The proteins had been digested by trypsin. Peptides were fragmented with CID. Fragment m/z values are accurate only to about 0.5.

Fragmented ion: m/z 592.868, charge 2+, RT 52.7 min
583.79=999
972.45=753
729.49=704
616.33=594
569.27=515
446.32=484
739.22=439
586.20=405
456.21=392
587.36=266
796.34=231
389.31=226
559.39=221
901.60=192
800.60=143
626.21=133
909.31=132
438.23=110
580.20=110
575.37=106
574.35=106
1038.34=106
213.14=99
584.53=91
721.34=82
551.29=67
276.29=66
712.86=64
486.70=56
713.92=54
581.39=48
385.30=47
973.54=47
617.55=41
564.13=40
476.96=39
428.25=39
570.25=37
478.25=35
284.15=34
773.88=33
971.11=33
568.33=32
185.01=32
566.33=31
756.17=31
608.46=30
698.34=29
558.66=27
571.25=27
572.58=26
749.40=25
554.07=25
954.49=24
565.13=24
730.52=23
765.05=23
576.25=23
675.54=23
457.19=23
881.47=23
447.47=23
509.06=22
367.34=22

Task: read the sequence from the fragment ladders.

The neutral mass is 1183.721 Da for the 2+ precursor at m/z 592.868.

For the y series, read from the C-terminus and start from water plus a proton (19.018):
y2 276.29: +257.27 = a gap that fits A + W, or E + K/Q, or R + T (order open)
y3 389.31: +113.02 = L/I
y4 446.32: +57.01 = G
y5 559.39: +113.07 = L/I
y6 616.33: +56.94 = G
y7 729.49: +113.16 = L/I
y8 800.60: +71.11 = A
y9 901.60: +101.00 = T
y10 972.45: +70.85 = A
Taking the last y ion from MH+ leaves 212.28 = a gap that fits D + P, or L/I + V (order open)

Reading the b ions from the N-terminus, with a proton (1.007) as the start:
b2 213.14: +212.13 = a gap that fits D + P, or L/I + V (order open)
b3 284.15: +71.01 = A
b4 385.30: +101.15 = T
b5 456.21: +70.91 = A
b6 569.27: +113.06 = L/I
b7 626.21: +56.94 = G
b8 739.22: +113.01 = L/I
b9 796.34: +57.12 = G
b10 909.31: +112.97 = L/I
b11 1038.34: +129.03 = E
Gap from the last b ion to MH+ - H2O: 128.38 = K/Q

So far the sequence reads {212.13}ATALGLGLE(K/Q), with masses in place of the unread parts. I and L are not distinguished.

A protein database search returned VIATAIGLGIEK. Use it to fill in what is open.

Gap 212.13 -> VI (212.152)
Calculated mass 1183.718 Da; observed 1183.721 Da.

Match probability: 99%
Peaks accounted for: 583.79 = prec-H2O++, 972.45 = y10+, 729.49 = y7+, 616.33 = y6+, 569.27 = b6+, 446.32 = y4+, 739.22 = b8+, 456.21 = b5+, 796.34 = b9+, 389.31 = y3+, 559.39 = y5+, 901.60 = y9+, 800.60 = y8+, 626.21 = b7+, 909.31 = b10+, 438.23 = b5-H2O+, 1038.34 = b11+, 213.14 = b2+, 721.34 = b8-H2O+, 551.29 = b6-H2O+, 276.29 = y2+, 486.70 = y10++, 385.30 = b4+, 973.54 = y10+ isotope, 570.25 = b6+ isotope, 284.15 = b3+, 185.01 = a2+, 608.46 = b7-H2O+, 954.49 = y10-H2O+, 730.52 = y7+ isotope, 457.19 = b5+ isotope, 447.47 = y4+ isotope